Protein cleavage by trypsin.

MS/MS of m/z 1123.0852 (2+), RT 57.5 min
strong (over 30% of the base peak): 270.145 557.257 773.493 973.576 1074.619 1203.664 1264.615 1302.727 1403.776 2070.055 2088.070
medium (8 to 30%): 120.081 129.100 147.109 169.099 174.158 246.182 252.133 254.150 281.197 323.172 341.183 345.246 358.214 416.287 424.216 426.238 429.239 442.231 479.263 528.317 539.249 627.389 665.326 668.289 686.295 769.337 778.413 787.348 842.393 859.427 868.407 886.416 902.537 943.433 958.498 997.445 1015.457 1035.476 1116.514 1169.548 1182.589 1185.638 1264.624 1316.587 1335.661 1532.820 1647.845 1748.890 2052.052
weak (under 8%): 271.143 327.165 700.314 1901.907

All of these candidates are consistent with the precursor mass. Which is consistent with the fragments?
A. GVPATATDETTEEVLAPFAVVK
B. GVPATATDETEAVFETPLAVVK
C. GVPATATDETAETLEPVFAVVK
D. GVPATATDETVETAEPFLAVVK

D

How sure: almost certain
Peak annotations:
246.182 → y2
345.246 → y3
416.287 → y4
773.493 → y7
902.537 → y8
973.576 → y9
1074.619 → y10
1203.664 → y11
1302.727 → y12
1403.776 → y13
1532.820 → y14
1647.845 → y15
1748.890 → y16
254.150 → b3
426.238 → b5
842.393 → b9
943.433 → b10
1185.638 → y11-H2O
479.263 → b6-H2O
129.100 → a2
169.099 → int. PA
252.133 → int. PAT-H2O
270.145 → int. PAT
341.183 → int. PATA
358.214 → int. PFL
442.231 → int. PATAT
528.317 → int. PFLAV
557.257 → int. PATATD
627.389 → int. PFLAVV
120.081 → imm F